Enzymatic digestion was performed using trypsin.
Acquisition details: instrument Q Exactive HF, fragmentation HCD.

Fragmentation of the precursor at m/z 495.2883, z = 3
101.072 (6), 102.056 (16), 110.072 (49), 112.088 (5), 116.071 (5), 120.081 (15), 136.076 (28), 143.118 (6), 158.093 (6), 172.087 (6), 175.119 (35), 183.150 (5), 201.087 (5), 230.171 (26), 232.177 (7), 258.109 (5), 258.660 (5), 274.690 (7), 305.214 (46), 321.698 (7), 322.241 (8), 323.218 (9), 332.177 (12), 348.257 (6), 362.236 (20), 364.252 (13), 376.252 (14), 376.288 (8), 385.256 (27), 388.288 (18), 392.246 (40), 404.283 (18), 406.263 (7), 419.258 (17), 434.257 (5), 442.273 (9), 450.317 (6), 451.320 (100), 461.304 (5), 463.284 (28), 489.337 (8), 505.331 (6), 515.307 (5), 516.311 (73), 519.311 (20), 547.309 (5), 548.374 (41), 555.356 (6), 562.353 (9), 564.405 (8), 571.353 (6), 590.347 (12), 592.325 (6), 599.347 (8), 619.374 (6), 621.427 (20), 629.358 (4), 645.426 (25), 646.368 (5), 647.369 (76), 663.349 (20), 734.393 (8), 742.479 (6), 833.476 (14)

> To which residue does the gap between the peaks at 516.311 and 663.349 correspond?
The spacing comes out at 147.038. That corresponds to methionine (M) with oxidation, residue mass 147.035.

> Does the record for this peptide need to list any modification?
Yes; a TMTpro tag on the N-terminus, oxidation on M4 and a TMTpro tag on K9.

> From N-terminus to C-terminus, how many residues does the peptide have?
9 residues.

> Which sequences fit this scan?
[TMTpro]-GPGM[Oxidation]AEGLK[TMTpro]
Reliability: confident

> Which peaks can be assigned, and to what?
- immonium E, 102.056
- internal AEG, 258.109
- tag ion, 305.214
- b1, 362.236
- y1, 451.320
- b3, 516.311
- y2, 564.405
- b4-CH4SO, 599.347
- y3, 621.427
- b4, 663.349

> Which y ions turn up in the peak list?
y1, y2 and y3.

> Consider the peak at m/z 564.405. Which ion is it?
Assignment for m/z 564.405: y2, i.e. the last 2 residues (LK), charge 1+.

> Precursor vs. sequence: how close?
+4.7 ppm, based on a calculated m/z of 495.2860.